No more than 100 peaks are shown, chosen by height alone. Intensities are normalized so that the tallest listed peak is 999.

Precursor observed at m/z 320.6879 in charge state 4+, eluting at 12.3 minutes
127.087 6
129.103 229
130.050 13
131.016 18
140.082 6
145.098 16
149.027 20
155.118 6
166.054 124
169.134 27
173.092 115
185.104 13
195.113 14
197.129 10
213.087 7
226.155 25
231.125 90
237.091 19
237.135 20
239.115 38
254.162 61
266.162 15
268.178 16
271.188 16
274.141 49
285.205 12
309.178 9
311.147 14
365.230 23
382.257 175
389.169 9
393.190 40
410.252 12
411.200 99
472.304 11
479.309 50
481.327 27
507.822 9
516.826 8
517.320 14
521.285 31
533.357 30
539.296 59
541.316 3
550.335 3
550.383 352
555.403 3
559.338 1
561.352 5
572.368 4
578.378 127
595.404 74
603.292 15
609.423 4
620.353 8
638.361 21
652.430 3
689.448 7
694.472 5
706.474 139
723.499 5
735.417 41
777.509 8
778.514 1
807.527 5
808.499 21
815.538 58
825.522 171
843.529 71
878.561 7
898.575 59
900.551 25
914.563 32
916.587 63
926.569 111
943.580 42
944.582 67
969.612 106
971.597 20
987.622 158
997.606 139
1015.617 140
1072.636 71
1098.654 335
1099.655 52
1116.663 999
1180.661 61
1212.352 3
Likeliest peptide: PRKPVKHTAM(+15.99)V [99%]
Formula: C56H98N18O14S; Theoretical neutral mass: 1278.7231 Da; Mass error: -0.4 ppm; Intensity explained: 45%; Bonds covered: 8 of 10; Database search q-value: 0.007; Protein: Filamin-A (FLNA, P21333); Position in protein: 737-747; Measured neutral mass: 1278.722 Da; Order not shown by the fragments: P1-R2, M10-V11
Fragment matches:
a5 550.383
b10-CH4SO 1098.654
b3 382.257
b7-H2O 825.522
a9 987.622
b9 1015.617
b6 706.474
b9-H2O 997.606
b5 578.378
b8-H2O 926.569
b7 843.529
b8 944.582
a8 916.587
b2 254.162
a7 815.538
b10-CH4SO isotope 1099.655
b4 479.309
internal-RKPV 481.327
b3-NH3 365.230
y6-CH4SO 638.361
b2-NH3 237.135
b6-NH3 689.448
b5-NH3 561.352

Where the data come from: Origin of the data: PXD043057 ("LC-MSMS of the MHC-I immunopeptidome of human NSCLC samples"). Sample organism: Homo sapiens. The sample: material: lung tumor tissue; clinical group: non-small cell lung carcinoma; extract: MHC class I immunoprecipitation (W6/32), eluted peptides. No protease step here; the peptides were measured undigested. Analysis was carried out on orbitrap.